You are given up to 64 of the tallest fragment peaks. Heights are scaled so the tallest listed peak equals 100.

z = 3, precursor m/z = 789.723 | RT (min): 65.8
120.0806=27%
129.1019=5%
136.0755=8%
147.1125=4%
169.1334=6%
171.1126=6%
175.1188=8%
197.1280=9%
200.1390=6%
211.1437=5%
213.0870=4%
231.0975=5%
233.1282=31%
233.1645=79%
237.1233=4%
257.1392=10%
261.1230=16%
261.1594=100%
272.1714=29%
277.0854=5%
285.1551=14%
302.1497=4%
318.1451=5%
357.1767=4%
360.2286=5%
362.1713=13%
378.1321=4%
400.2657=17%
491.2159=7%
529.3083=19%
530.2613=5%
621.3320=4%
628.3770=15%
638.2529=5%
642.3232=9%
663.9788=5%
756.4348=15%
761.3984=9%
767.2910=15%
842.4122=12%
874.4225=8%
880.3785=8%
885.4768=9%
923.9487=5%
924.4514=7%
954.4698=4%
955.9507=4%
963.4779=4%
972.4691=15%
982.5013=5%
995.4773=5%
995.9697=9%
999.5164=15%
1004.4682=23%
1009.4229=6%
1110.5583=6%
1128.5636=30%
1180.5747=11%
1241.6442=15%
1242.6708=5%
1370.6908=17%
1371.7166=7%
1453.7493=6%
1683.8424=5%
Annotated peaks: y1 at 175.1188 | y2 at 272.1714 | y3 at 400.2657 | y4 at 529.3083 | y5 at 628.3770 | y6 at 756.4348 | y7 at 885.4768 | y8 at 999.5164 | y9 at 1128.5636 | y10 at 1241.6442 | y10^2 at 621.3320 | y11 at 1370.6908 | y15^2 at 955.9507 | y16^2 at 1004.4682 | b2 at 261.1594 | b3 at 360.2286 | y8-17 at 982.5013 | y9-18 at 1110.5583 | y15-64^2 at 923.9487 | y16-64^2 at 972.4691 | a2 at 233.1645 | internal VP-28 at 169.1334 | internal VP at 197.1280 | internal TE-18 at 213.0870 | internal TE at 231.0975 | internal PY-28 at 233.1282 | internal PY at 261.1230 | internal EM[Oxidation] at 277.0854 | internal IEN at 357.1767 | internal PYT at 362.1713 | internal TEM[Oxidation] at 378.1321 | internal PYTE at 491.2159 | internal PYTEM[Oxidation] at 638.2529 | internal PYTEM[Oxidation]E at 767.2910 | imm. F at 120.0806 | imm. Y at 136.0755 | y15-64^2 iso1 at 924.4514
Rank 1: LFVPYTEM[Oxidation]EIENEQVEKPR (prob. 0.99)
Molecular formula: C105H163N25O35S
Share of listed intensity explained: 77%
Bonds covered: 14 of 18
Taxon: Homo sapiens
Precursor neutral mass: 2366.147 Da
Residues the ladder does not order: L1-F2, Y5-M8

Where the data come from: The biological source of the sample is Homo sapiens. The sample: clinical group: histologically normal; time: adult; material: CD8+ T cells; extract: SDS-PAGE gel protein fractionation; method: gel fractionation, LTQ Orbitrap Elite; fraction: 10. Proteolysis was carried out with trypsin. The technique used to fragment the peptides was HCD.